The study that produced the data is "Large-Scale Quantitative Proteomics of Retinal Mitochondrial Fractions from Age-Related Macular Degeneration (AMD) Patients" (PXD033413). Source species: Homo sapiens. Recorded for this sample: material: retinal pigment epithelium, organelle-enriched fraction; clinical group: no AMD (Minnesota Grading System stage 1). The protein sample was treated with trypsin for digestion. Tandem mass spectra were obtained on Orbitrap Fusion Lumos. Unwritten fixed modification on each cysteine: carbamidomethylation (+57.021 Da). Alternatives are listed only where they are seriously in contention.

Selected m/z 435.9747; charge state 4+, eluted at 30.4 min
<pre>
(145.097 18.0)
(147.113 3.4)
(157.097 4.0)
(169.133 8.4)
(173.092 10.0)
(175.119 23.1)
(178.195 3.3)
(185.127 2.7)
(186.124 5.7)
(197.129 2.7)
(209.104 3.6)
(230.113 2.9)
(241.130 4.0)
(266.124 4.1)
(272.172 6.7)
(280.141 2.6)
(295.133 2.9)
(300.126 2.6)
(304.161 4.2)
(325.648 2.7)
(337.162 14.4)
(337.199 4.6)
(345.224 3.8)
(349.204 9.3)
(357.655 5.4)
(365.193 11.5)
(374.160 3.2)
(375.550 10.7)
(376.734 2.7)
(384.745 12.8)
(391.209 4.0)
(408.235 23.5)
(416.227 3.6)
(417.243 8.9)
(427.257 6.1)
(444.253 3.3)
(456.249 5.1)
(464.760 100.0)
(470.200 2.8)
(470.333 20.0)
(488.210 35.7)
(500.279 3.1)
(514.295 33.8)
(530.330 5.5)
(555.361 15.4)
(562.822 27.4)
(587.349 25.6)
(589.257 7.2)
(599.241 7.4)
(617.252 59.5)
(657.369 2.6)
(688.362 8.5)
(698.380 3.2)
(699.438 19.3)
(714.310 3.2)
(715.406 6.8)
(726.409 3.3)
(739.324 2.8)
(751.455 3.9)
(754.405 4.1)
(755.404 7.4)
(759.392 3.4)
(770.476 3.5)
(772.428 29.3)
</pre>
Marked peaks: 175.119 [y(1)], 345.224 [y(3)], 555.361 [y(5)], 384.745 [y(7)^2+], 464.760 [y(8)^2+], 514.295 [y(9)^2+], 562.822 [y(10)^2+], 375.550 [y(10)^3+], 488.210 [b(4)], 617.252 [b(5)], 714.310 [b(6)], 357.655 [b(6)^2+], 751.455 [y(7)-17], 456.249 [y(8)-17^2+], 241.130 [b(2)-17], 470.200 [b(4)-18], 599.241 [b(5)-18], 300.126 [b(5)-18^2+], 589.257 [a(5)], 169.133 [PV-28 internal], 197.129 [PV internal], 374.160 [CGR internal]
Best candidate: TRDDEPVCGRPLGIR
Certainty: confident, 99%
Modifications: only the fixed ones; Chemical formula: C71H121N25O24S; Calculated mass: 1739.8737 Da; Mass error: -2.3 ppm; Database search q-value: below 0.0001; Protein match: Adipocyte plasma membrane-associated protein (APMAP, Q9HDC9); Residues: 142-156; Neutral mass: 1739.870 Da